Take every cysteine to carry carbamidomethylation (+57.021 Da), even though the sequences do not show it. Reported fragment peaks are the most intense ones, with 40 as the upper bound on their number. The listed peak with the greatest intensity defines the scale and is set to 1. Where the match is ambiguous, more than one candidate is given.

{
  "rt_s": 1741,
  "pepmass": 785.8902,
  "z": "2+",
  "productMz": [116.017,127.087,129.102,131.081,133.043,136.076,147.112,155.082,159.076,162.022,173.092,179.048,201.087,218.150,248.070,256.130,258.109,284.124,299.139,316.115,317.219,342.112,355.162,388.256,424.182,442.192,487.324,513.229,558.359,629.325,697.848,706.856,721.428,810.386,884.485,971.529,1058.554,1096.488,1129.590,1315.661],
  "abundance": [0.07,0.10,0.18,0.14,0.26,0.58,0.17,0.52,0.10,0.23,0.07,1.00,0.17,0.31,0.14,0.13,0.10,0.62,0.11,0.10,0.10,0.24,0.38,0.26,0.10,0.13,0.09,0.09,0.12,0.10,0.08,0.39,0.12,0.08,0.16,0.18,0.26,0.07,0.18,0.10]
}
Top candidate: SAPGEASSYYAVAVAK (very high, 99%)
PTMs: none; Chemical formula: C70H107N17O24; Error: -1.0 ppm; Intensity explained: 71%; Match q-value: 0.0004; Neutral mass: 1569.766 Da; Termini: one end was not made by the enzyme
Peak assignments:
ion	m/z
y1	147.112
y2	218.150
y3	317.219
y4	388.256
y5	487.324
y6	558.359
y7	721.428
y8	884.485
y9	971.529
y10	1058.554
y11	1129.590
y13	1315.661
y14++	706.856
b2	159.076
b3	256.130
b5	442.192
b6	513.229
y1-H2O	129.102
y14-H2O++	697.848
b5-H2O	424.182
a2	131.081
internal PG-CO	127.087
internal PG	155.082
internal EA-CO	173.092
internal EA	201.087
internal GEA	258.109
internal PGE	284.124
internal APGE	355.162
imm(Y)	136.076

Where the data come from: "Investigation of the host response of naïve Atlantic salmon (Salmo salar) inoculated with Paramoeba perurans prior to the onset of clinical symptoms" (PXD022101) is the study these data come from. Sampled organism(s): Salmo salar. Digestion protease: trypsin. Mass spectrometer: Q Exactive. Fragmentation method: HCD.